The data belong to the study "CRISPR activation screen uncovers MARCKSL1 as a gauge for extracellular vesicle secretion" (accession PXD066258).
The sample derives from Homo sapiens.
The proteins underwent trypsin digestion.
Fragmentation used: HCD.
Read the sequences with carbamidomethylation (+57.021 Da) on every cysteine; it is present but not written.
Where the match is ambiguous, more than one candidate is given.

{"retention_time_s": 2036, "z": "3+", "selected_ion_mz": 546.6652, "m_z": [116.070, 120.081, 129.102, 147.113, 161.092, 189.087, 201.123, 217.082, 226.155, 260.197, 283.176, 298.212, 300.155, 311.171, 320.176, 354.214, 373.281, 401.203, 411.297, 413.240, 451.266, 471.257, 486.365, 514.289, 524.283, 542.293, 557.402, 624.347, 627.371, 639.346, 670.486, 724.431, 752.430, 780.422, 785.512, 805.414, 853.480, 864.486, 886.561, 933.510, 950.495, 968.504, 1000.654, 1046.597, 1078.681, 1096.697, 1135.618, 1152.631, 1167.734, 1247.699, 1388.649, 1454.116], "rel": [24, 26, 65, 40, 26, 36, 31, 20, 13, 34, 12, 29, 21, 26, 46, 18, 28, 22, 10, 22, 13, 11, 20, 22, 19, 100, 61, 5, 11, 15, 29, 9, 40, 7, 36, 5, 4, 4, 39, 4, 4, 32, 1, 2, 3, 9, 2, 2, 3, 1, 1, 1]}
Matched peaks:
* 129.10 = y1-H2O
* 147.11 = y1
* 161.09 = a2
* 189.09 = b2
* 217.08 = internal-TD
* 226.16 = internal-PK
* 260.20 = y2
* 283.18 = internal-GPK
* 298.21 = internal-IAI
* 300.16 = internal-DIA
* 311.17 = b7-H2O++
* 320.18 = b7++
* 354.21 = internal-GPKA
* 373.28 = y3
* 401.20 = internal-TDIA
* 411.30 = internal-IAII
* 413.24 = internal-DIAI
* 471.26 = b5
* 486.37 = y4
* 524.28 = b6-H2O
* 542.29 = b6
* 557.40 = y5
* 624.35 = b13-H2O++
* 639.35 = b7
* 670.49 = y6
* 724.43 = a8
* 752.43 = b8
* 785.51 = y7
* 853.48 = b9
* 886.56 = y8
* 950.50 = b10-H2O
* 968.50 = b10
* 1078.68 = y10-H2O
* 1096.70 = y10
* 1152.63 = b12
* 1167.73 = y11
* 1247.70 = b13-H2O
Best match: STGPKAPITDIAIIIK [near certain]
Mods: none
Elemental formula: C75H132N18O22
Error: -1.6 ppm
Share of listed intensity explained: 86%
Bonds covered: 12 of 15
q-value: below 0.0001
Protein match: DENN domain-containing protein 4C (DENND4C, Q5VZ89)
Protein positions: 36-51
Measured neutral mass: 1636.974 Da